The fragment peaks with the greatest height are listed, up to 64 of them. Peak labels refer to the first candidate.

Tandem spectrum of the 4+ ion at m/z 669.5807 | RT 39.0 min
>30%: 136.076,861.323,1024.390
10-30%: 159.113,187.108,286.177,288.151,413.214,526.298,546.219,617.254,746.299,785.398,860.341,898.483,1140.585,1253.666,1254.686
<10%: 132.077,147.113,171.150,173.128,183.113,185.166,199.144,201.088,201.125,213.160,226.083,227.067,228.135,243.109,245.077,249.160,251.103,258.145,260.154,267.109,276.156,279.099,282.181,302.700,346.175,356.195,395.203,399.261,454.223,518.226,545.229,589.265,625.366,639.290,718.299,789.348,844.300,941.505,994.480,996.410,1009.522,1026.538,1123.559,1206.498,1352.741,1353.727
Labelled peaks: nothing assigned
Candidate: no confident match
Observed mass: 2674.294 Da

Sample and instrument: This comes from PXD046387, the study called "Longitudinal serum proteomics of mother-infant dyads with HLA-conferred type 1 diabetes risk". Species of origin: Homo sapiens. Enzyme used for proteolysis: trypsin. Acquired on Q Exactive HF with HCD.